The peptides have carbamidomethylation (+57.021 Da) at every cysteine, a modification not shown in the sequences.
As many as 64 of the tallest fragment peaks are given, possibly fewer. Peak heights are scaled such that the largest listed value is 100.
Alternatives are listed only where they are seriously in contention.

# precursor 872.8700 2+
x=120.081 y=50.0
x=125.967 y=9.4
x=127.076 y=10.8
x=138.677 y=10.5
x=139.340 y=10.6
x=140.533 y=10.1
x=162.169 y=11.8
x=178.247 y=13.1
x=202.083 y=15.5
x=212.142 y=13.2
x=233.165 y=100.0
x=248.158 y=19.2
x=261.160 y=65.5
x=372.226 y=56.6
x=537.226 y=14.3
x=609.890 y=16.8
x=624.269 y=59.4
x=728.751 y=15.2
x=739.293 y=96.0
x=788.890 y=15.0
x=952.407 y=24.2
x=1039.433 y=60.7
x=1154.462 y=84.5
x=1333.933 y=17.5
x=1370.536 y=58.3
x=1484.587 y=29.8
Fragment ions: 120.081 Imm-F, 202.083 NS internal, 233.165 a_2, 248.158 y_2, 261.160 b_2, 537.226 y_4, 624.269 y_5, 739.293 y_6, 952.407 y_8, 1039.433 y_9, 1154.462 y_10, 1370.536 y_12, 1484.587 y_13
Best candidate: LFNSEDSNVDSCETK
Confidence: 0.99
Modified residues: only the fixed ones | Bonds covered: 9 of 14 | Measured neutral mass: 1743.725 Da | Residues the ladder does not order: L1-F2, S4-E5, N8-V9, C12-E13, T14-K15

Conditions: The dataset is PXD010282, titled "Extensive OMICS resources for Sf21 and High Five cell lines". The study's record names Spodoptera frugiperda and Trichoplusia ni. Recorded for this sample: strain: High Five; material: cells; extract: tryptic peptides, high pH reversed-phase prefractionated; method: MaxQuant Andromeda peak list, HCD FTMS. Proteins were digested with trypsin. The peak lists were processed by MaxQuant, which moves fragments of known charge to their 1+ m/z.